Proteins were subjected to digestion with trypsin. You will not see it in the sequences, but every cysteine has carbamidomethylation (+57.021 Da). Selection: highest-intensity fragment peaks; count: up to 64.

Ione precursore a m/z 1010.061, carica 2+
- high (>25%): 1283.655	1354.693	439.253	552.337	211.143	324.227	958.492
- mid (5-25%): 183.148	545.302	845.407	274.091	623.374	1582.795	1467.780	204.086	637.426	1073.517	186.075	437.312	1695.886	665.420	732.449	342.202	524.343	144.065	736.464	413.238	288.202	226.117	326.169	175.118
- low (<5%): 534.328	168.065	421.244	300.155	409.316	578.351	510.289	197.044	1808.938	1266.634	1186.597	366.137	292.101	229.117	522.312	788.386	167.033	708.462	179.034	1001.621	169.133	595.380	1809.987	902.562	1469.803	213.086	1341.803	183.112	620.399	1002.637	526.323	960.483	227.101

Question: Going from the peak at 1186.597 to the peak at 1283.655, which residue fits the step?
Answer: Observed difference: 97.058. Matching residue: proline (P). Residue mass: 97.053.

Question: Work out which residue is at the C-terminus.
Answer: Residue: arginine (R).

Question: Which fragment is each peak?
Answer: {"y1 +R": 175.118, "y2 +I": 288.202, "y4 +QE": 545.302, "y7 +GAD": 788.386, "y8 +G": 845.407, "y9 +I": 958.492, "y10 +D": 1073.517, "y11 +L": 1186.597, "y12 +P": 1283.655, "y13 +A": 1354.693, "y14 +I": 1467.780, "y15 +D": 1582.795, "y16 +L": 1695.886, "b2 +LP": 211.143, "b3 +I": 324.227, "b4 +L": 437.312, "b5 +D": 552.337, "b6 +I": 665.420, "b7 +A": 736.464, "y12-NH3": 1266.634, "b5-H2O": 534.328, "a2": 183.148, "a4": 409.316, "a5": 524.343, "a6": 637.426, "a7": 708.462, "internal LD": 229.117, "internal DIA": 300.155, "internal PLD": 326.169, "internal ILD": 342.202, "internal LDIA": 413.238, "internal PILD": 439.253, "internal PILDIA": 623.374}

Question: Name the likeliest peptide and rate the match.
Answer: LPILDIAPLDIGGADQEIR
P(correct): 99%

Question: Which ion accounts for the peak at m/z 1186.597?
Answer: The peak at m/z 1186.597 is y11: the last 11 residues (LDIGGADQEIR), charge 1+.

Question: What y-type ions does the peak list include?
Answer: y1, y2, y4, y7, y8, y9, y10, y11, y12, y13, y14, y15 and y16.

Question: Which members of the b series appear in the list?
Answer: b2, b3, b4, b5, b6 and b7.